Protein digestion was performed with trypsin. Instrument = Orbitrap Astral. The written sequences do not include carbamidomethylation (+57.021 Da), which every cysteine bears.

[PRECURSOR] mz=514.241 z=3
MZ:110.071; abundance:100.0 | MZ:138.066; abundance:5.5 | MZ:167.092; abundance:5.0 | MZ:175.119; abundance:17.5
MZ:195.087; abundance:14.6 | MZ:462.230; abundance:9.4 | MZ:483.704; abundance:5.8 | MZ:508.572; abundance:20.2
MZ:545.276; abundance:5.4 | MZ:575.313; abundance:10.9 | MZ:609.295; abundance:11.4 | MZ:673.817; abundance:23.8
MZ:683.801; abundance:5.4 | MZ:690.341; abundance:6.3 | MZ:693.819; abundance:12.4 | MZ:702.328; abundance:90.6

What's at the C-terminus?
R = arginine.

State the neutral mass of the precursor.
The calculation (m/z − 1.00728) × 3 returns 1539.701 Da.

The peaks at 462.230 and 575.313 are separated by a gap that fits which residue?
A difference of 113.083 is observed; it matches leucine or isoleucine (L/I), residue mass 113.084.

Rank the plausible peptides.
1) HGEEQNRDLSAER (confidence 0.99)

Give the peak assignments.
H immonium 110.07; a2 167.09; y1 175.12; b2 195.09; y4 462.23; b8(2+) 483.70; y5 575.31; y10(2+) 609.30; y11(2+) 673.82; b12(2+) 683.80; y6 690.34; y12-NH3(2+) 693.82; y12(2+) 702.33

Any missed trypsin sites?
1 in total, after R7.

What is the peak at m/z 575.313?
The ion observed at m/z 575.313 is y5. It represents the last 5 residues (LSAER), charge 1+.

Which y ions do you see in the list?
y1, y4, y5, y6, y10, y11 and y12.

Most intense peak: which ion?
Ion: H immonium. m/z: 110.071. Corresponds to the immonium ion of histidine.